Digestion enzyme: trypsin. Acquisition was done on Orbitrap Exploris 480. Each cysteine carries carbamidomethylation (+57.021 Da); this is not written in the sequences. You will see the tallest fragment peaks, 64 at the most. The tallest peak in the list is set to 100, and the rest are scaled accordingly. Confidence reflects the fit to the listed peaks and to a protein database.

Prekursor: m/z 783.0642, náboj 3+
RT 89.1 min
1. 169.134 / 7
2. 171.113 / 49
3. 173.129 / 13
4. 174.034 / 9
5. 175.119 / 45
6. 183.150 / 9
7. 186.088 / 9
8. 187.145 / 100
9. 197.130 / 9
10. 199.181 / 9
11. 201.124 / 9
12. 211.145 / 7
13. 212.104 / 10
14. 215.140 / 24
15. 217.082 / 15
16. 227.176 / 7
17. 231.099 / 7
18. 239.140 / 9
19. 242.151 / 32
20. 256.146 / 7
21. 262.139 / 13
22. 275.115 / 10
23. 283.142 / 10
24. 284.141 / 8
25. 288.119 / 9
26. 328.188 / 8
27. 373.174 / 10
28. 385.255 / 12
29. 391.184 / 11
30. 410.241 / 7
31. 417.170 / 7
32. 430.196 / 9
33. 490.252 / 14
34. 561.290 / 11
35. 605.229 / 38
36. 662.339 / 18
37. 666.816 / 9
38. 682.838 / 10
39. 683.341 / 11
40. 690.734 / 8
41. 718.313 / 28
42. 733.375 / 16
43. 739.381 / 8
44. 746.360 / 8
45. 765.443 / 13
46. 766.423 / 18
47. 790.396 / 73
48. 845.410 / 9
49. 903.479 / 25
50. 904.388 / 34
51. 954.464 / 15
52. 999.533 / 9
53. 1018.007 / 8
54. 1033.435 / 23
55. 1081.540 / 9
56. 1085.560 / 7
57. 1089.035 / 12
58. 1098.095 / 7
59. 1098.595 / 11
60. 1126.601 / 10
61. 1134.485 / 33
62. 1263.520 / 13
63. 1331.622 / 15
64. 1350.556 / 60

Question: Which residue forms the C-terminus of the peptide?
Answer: Residue: lysine (K).

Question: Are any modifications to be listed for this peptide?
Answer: Modifications to report: none.

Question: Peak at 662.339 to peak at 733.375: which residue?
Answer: A gap of 71.036 fits alanine (A), residue mass 71.037.

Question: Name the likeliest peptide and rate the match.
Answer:
1. VAAASEAIEKDMDLLGATAVEDK, almost certain

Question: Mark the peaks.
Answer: 171.113 [b2], 242.151 [b3], 262.139 [y2], 288.119 [internal-ASE], 373.174 [y3-H2O], 391.184 [y3], 490.252 [y4], 561.290 [y5], 662.339 [y6], 733.375 [y7], 790.396 [y8], 903.479 [y9], 999.533 [y10-NH3], 1018.007 [y19++], 1085.560 [b11], 1089.035 [y21++], 1331.622 [b13]